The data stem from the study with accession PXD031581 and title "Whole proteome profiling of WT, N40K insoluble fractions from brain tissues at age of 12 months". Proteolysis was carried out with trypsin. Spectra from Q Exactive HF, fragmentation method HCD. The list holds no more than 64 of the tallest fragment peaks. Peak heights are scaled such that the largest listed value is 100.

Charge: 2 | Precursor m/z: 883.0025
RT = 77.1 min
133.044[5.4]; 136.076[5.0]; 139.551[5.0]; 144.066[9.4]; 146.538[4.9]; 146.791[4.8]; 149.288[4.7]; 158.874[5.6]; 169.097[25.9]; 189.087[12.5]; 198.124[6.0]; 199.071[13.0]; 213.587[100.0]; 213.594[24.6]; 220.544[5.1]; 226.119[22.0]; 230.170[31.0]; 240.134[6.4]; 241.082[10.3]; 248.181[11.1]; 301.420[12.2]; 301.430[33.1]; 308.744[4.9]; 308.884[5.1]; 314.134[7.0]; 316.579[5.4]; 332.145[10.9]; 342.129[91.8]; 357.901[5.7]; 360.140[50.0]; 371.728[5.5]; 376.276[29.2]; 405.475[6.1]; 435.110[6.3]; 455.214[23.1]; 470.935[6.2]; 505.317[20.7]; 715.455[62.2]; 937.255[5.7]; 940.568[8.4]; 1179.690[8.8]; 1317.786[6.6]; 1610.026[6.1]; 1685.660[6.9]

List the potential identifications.
(ac)-TDTLLPAAPQPLEK(tmt)
Confidence in the match: 0.99

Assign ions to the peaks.
m/z 342.129: b3-H2O
m/z 715.455: y4
m/z 360.140: b3
m/z 230.170: intact tag
m/z 376.276: y1
m/z 169.097: internal PA
m/z 455.214: b4-H2O
m/z 226.119: internal PQ
m/z 505.317: y2
m/z 332.145: a3
m/z 241.082: b2-H2O
m/z 144.066: b1
m/z 1179.690: y9
m/z 940.568: y6
m/z 240.134: internal PAA
m/z 198.124: internal PQ-CO

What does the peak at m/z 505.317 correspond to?
The ion observed at m/z 505.317 is y2. It represents the last 2 residues (EK), charge 1+.